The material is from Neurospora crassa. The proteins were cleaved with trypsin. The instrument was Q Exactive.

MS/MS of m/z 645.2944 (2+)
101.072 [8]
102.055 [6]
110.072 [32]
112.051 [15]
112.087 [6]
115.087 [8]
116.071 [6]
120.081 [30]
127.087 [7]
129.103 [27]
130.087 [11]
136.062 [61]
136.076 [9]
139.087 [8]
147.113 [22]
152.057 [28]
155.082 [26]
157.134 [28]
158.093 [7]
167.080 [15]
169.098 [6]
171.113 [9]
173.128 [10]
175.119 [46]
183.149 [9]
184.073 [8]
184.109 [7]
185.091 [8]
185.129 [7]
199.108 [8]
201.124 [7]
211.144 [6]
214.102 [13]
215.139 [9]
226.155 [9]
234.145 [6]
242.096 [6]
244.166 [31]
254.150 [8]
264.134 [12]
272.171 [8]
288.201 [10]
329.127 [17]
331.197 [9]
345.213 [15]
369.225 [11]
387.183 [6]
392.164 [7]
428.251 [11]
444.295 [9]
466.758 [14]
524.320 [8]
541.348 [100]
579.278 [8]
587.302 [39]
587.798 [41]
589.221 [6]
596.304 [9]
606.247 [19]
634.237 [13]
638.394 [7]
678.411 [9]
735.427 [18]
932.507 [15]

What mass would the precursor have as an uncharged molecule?
Taking the proton mass 1.00728 off the m/z and then multiplying by 2 gives 1288.574 Da.

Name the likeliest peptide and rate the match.
QMS(+79.97)QGHPGVIR
Probability correct: 0.99

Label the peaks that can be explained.
y1 = 175.119, y2 = 288.201, y4 = 444.295, y5 = 541.348, y6 = 678.411, y7 = 735.427, y1-NH3 = 158.093, y5-NH3 = 524.320, y6-NH3++ = 331.197, y9-H3PO4 = 932.507, y9-H3PO4++ = 466.758, b2-H2O = 242.096, b3-H3PO4 = 329.127, a1 = 101.072, p-H3PO4++ = 596.304, internal PGV = 254.150, imm H = 110.072, imm R-NH3 = 112.087

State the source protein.
Transcription factor MST12 (pp-1, Q1K623), residues 563 to 573.

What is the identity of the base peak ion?
The peak at m/z 541.348 comes from y5, that is, the last 5 residues (PGVIR), charge 1+.